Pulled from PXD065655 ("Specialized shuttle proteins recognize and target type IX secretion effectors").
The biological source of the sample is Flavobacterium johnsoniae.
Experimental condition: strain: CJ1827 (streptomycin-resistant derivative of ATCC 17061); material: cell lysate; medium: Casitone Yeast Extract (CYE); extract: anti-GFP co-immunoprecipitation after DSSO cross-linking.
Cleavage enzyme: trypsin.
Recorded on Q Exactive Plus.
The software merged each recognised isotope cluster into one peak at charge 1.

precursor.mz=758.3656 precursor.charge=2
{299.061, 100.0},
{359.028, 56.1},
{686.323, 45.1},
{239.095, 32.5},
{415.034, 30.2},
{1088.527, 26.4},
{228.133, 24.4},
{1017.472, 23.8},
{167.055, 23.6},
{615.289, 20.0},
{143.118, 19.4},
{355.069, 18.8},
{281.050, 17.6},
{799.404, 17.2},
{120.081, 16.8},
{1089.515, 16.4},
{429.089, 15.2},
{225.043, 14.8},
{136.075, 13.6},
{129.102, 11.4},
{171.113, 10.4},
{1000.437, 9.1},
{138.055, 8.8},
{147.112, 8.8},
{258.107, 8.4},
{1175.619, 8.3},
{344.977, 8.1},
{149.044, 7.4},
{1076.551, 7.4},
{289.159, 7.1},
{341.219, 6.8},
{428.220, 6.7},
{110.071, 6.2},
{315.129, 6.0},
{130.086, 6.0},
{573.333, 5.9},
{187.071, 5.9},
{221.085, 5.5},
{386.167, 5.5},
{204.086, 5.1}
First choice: IGEQAW(diox)IAYYNR
Certainty: probable, 90%
Other contenders: nothing close
PTMs: dioxidation on W6
Elemental formula: C69H98N18O21
Error: +0.8 ppm
Explained intensity: 31%
Protein match: Starch-binding associating with outer membrane (SAMN05444388_103394, A0A1M5LA70)
Location: 409-420
Order not shown by the fragments: I1-G2, E3-Q4, N11-R12
Fragment matches:
136.08: Y immonium
143.12: a2
171.11: b2
289.16: y2
315.13: internal-GEQ
386.17: internal-GEQA
428.22: b4
615.29: y4
686.32: y5
799.40: y6
1000.44: y7-17
1017.47: y7
1088.53: y8